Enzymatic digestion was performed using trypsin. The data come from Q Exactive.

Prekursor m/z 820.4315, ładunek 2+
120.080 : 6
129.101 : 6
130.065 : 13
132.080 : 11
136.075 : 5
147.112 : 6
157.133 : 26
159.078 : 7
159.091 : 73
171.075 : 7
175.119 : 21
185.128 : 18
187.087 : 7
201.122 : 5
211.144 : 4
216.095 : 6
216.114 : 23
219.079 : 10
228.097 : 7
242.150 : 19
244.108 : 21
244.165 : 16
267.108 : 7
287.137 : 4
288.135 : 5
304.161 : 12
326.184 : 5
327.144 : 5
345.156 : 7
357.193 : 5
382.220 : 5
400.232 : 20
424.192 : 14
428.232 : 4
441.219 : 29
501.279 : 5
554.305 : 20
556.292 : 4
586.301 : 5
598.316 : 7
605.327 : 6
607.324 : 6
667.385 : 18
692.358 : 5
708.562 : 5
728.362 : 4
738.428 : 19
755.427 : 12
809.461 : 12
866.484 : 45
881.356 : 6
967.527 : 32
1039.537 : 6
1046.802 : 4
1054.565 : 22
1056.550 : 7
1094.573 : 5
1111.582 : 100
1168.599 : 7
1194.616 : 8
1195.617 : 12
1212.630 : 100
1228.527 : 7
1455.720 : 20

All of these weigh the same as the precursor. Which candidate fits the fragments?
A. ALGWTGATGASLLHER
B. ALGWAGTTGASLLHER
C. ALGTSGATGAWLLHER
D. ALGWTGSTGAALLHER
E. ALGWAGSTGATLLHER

D - ALGWTGSTGAALLHER. b and y ions with a match: 15 for A, 12 for B, 9 for C, 19 for D and 12 for E.

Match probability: 0.99
Fragment annotation:
  157.13 a2
  159.08 int(TG)
  159.09 Imm-W
  175.12 y1
  185.13 b2
  216.11 int(GW-CO)
  242.15 b3
  244.11 int(GW)
  267.11 int(HE)
  287.14 y2-NH3
  288.14 int(WT)
  304.16 y2
  327.14 int(GWT-H2O)
  345.16 int(GWT)
  357.19 int(LGW)
  400.23 a4
  424.19 y3-NH3
  428.23 b4
  441.22 y3
  554.31 y4
  556.29 y11²⁺
  586.30 b6
  598.32 y12-NH3²⁺
  667.39 y5
  728.36 y14²⁺
  738.43 y6
  809.46 y7
  866.48 y8
  967.53 y9
  1054.57 y10
  1094.57 y11-NH3
  1111.58 y11
  1194.62 y12-H2O
  1195.62 y12-NH3
  1212.63 y12
  1455.72 y14